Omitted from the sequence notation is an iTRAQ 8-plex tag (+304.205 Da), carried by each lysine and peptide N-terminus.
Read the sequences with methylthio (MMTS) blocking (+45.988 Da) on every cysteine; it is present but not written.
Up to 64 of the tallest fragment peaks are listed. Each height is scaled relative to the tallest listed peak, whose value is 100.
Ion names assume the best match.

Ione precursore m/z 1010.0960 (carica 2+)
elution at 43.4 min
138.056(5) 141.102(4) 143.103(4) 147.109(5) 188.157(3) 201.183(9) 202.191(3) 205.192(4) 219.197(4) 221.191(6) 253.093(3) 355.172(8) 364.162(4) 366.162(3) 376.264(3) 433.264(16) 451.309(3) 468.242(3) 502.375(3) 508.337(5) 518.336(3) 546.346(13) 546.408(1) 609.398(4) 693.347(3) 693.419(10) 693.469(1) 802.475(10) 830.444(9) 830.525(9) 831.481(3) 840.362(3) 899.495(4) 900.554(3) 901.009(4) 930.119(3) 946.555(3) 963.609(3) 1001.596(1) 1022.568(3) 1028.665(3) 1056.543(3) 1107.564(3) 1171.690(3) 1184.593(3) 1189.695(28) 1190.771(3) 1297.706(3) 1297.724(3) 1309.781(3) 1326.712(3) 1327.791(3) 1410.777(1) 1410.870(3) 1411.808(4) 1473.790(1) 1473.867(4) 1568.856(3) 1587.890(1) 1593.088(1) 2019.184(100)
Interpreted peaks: 451.309 -> y1 +K; 508.337 -> y2 +G; 609.398 -> y3 +T; 963.609 -> y6 +QLI; 1189.695 -> y8 +PE; 433.264 -> b1 +Q; 546.346 -> b2 +L; 693.419 -> b3 +F; 1297.724 -> b8; 1410.777 -> b9 +I; 1568.856 -> b11 +TG; 1171.690 -> y8-H2O; 1001.596 -> precursor-NH3++; 468.242 -> internal PEQL
Assignment: QLFHPEQLITGK
How sure: favoured, 80%
Lower-ranked matches: QIFHPEQLITGK - outside chance, 20%
Mass alone cannot separate the I and L versions.
Neutral mass: 2018.177 Da

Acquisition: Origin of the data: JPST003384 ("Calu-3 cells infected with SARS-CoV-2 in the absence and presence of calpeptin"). Material from Homo sapiens was analysed. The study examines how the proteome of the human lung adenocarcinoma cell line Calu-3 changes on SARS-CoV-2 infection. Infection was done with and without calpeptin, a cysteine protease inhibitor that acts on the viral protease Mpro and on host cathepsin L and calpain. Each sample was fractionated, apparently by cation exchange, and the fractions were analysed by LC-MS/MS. Conditions of this sample: strain: Calu-3; material: cells. Enzyme: trypsin. Source instrument: TripleTOF 5600.